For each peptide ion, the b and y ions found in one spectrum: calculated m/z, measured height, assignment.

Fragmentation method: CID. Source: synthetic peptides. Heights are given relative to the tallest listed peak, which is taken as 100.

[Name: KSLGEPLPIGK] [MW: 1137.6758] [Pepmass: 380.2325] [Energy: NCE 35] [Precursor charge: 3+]
Ion m/z | Height [%] | label
---: | ---: | ---:
414.271 | 100 | y4
312.708 | 73 | y6²⁺
363.213 | 59 | b7²⁺
207.639 | 47 | y4²⁺
515.282 | 31 | b5
725.419 | 19 | b7
624.408 | 19 | y6
612.335 | 15 | b6
258.145 | 14 | b5²⁺
306.671 | 12 | b6²⁺
386.240 | 5 | b4
329.218 | 4 | b3
317.218 | 3 | y3
204.134 | 2 | y2
527.355 | 2 | y5
159.113 | 2 | y3²⁺
468.282 | 2 | b9²⁺
216.134 | 1 | b2
505.798 | 1 | y10²⁺
147.113 | 1 | y1
462.282 | 1 | y9²⁺
405.740 | 1 | y8²⁺
810.472 | 1 | y8
264.181 | 1 | y5²⁺
753.451 | 1 | y7
193.624 | 1 | b4²⁺
165.113 | 1 | b3²⁺
$$$$

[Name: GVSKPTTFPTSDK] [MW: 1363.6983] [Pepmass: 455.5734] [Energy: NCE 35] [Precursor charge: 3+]
Ion m/z | Height [%] | label
---: | ---: | ---:
547.272 | 100 | y5
274.140 | 81 | y5²⁺
604.812 | 81 | y11²⁺
409.724 | 29 | b8²⁺
818.441 | 26 | b8
347.674 | 20 | y6²⁺
671.372 | 20 | b7
450.219 | 10 | y4
157.097 | 10 | b2
694.341 | 6 | y6
336.190 | 3 | b7²⁺
654.346 | 3 | y12²⁺
372.224 | 3 | b4
349.172 | 3 | y3
570.325 | 2 | b6
561.295 | 2 | y10²⁺
398.198 | 2 | y7²⁺
609.804 | 2 | b12²⁺
508.774 | 2 | b10²⁺
244.129 | 2 | b3
552.290 | 2 | b11²⁺
497.248 | 1 | y9²⁺
147.113 | 1 | y1
993.489 | 1 | y9
262.140 | 1 | y2
175.090 | 1 | y3²⁺
235.142 | 1 | b5²⁺
469.277 | 1 | b5
795.388 | 1 | y7
131.574 | 1 | y2²⁺
225.613 | 1 | y4²⁺
$$$$

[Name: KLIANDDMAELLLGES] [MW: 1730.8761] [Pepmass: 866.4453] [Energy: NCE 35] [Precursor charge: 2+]
Ion m/z | Height [%] | label
---: | ---: | ---:
813.924 | 100 | b15²⁺
720.892 | 69 | b13²⁺
664.350 | 69 | b12²⁺
1327.693 | 65 | b12
1214.609 | 48 | b11
607.808 | 48 | b11²⁺
749.403 | 41 | b14²⁺
1101.525 | 30 | b10
655.377 | 25 | b6
1440.777 | 23 | b13
405.198 | 21 | y4
972.482 | 19 | b9
831.446 | 16 | y8
518.282 | 14 | y5
901.445 | 14 | b8
631.366 | 13 | y6
760.409 | 10 | y7
1497.798 | 8 | b14
770.404 | 7 | b7
551.266 | 6 | b10²⁺
1377.620 | 5 | y13
540.350 | 4 | b5
426.307 | 4 | b4
355.270 | 4 | b3
1306.583 | 2 | y12
962.486 | 2 | y9
292.114 | 2 | y3
1077.513 | 2 | y10
451.226 | 1 | b8²⁺
1490.704 | 1 | y14
1192.540 | 1 | y11
1626.841 | 1 | b15
242.186 | 1 | b2
$$$$

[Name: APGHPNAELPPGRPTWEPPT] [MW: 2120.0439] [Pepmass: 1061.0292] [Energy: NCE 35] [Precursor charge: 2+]
Ion m/z | Height [%] | label
---: | ---: | ---:
1234.621 | 100 | y11
887.437 | 58 | b9
1758.881 | 43 | y16
904.447 | 39 | b17²⁺
976.984 | 28 | y18²⁺
1807.887 | 28 | b17
948.474 | 22 | y17²⁺
1347.706 | 21 | y12
774.353 | 10 | b8
774.396 | 10 | y14²⁺
879.944 | 9 | y16²⁺
1294.665 | 9 | b13
1025.511 | 9 | y19²⁺
1137.569 | 8 | y10
1040.516 | 7 | y9
952.974 | 6 | b18²⁺
827.393 | 6 | y7
1476.748 | 6 | y13
363.178 | 6 | b4
314.171 | 5 | y3
1547.785 | 5 | y14
541.275 | 5 | b11²⁺
1661.828 | 5 | y15
730.341 | 5 | y6
984.490 | 4 | b10
1001.500 | 4 | b19²⁺
674.356 | 3 | y12²⁺
574.273 | 3 | b6
645.310 | 2 | b7
1678.845 | 2 | b16
831.418 | 2 | y15²⁺
617.814 | 2 | y11²⁺
746.886 | 2 | b15²⁺
1138.564 | 1 | b12
1952.961 | 1 | y18
443.214 | 1 | y4
983.495 | 1 | y8
1081.542 | 1 | b11
569.288 | 1 | y10²⁺
460.230 | 1 | b5
1492.766 | 1 | b15
647.836 | 1 | b13²⁺
1895.940 | 1 | y17
1391.718 | 1 | b14
$$$$

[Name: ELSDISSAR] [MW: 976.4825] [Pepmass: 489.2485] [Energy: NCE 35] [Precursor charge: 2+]
Ion m/z | Height [%] | label
---: | ---: | ---:
420.220 | 100 | y4
333.188 | 20 | y3
735.363 | 19 | y7
533.304 | 16 | y5
368.185 | 9 | y7²⁺
648.331 | 7 | y6
558.277 | 5 | b5
246.156 | 4 | y2
243.134 | 4 | b2
175.119 | 2 | y1
445.193 | 2 | b4
645.309 | 1 | b6
330.166 | 1 | b3
424.727 | 1 | y8²⁺
732.341 | 1 | b7
803.378 | 1 | b8
267.156 | 1 | y5²⁺
324.669 | 1 | y6²⁺
848.447 | 1 | y8
$$$$

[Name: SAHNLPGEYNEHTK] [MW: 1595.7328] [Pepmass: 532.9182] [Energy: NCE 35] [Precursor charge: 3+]
Ion m/z | Height [%] | label
---: | ---: | ---:
523.262 | 100 | b5
396.188 | 58 | y6²⁺
806.379 | 53 | b8
628.305 | 50 | y5
791.368 | 48 | y6
719.839 | 42 | y12²⁺
403.693 | 33 | b8²⁺
675.297 | 32 | b12²⁺
514.262 | 27 | y4
651.310 | 26 | y11²⁺
248.160 | 22 | y2
725.821 | 21 | b13²⁺
296.135 | 17 | b3
594.288 | 16 | y10²⁺
485.225 | 16 | b9²⁺
977.432 | 15 | y8
1074.485 | 13 | y9
385.219 | 13 | y3
677.337 | 11 | b7
537.746 | 11 | y9²⁺
606.768 | 10 | b11²⁺
310.661 | 9 | b6²⁺
460.709 | 9 | y7²⁺
410.178 | 9 | b4
920.411 | 7 | y7
314.656 | 6 | y5²⁺
620.315 | 4 | b6
969.442 | 4 | b9
339.172 | 3 | b7²⁺
262.135 | 2 | b5²⁺
542.246 | 2 | b10²⁺
1212.528 | 2 | b11
489.220 | 2 | y8²⁺
159.076 | 1 | b2
257.635 | 1 | y4²⁺
1083.485 | 1 | b10
755.358 | 1 | y13²⁺
193.113 | 1 | y3²⁺
1187.569 | 1 | y10
$$$$